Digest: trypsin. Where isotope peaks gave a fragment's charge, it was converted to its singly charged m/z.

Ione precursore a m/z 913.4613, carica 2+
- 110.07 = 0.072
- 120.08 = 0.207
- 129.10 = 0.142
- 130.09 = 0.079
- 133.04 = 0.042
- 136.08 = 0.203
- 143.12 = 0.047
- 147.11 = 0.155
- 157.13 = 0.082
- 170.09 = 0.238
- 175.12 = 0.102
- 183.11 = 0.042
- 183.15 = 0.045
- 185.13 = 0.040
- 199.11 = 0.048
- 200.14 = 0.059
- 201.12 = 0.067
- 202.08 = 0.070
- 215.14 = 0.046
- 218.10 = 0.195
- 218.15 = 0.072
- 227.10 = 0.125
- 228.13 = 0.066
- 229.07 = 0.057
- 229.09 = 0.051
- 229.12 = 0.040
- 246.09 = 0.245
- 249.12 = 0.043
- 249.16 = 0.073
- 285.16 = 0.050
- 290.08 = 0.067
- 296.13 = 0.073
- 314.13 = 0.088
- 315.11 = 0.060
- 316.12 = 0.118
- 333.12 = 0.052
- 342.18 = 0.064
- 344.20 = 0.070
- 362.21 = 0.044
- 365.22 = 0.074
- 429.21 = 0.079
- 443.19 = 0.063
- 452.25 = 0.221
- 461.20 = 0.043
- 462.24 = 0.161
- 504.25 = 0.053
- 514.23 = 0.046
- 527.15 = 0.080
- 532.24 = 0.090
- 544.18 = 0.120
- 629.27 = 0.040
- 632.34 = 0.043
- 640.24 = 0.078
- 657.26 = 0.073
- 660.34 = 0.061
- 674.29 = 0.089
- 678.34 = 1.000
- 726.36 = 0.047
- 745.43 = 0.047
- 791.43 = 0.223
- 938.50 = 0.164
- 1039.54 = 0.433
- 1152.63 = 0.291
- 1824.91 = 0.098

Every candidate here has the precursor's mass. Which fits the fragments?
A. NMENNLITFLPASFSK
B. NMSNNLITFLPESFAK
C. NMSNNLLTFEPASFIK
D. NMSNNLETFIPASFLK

B fits best. Matching the b and y ions to the spectrum gives 2 for A, 12 for B, 8 for C and 5 for D.

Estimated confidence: 99%
Marked peaks: 120.08 imm(F); 129.10 y1-H2O; 130.09 y1-NH3; 147.11 y1; 199.11 internal PE-CO; 200.14 y2-H2O; 201.12 y2-NH3; 202.08 internal SN; 215.14 internal IT; 218.10 a2; 218.15 y2; 227.10 internal PE; 228.13 internal NL; 229.07 b2-NH3; 229.09 internal NN; 246.09 b2; 249.12 internal TF; 296.13 internal PES-H2O; 314.13 internal PES; 315.11 b3-H2O; 316.12 internal SNN; 333.12 b3; 342.18 internal NNL; 344.20 internal ITF-H2O; 362.21 internal ITF; 365.22 y3; 429.21 internal SNNL; 452.25 y4; 461.20 internal PESF; 532.24 internal PESFA; 544.18 b5-NH3; 657.26 b6-NH3; 660.34 y6-H2O; 674.29 b6; 678.34 y6; 791.43 y7; 938.50 y8; 1039.54 y9; 1152.63 y10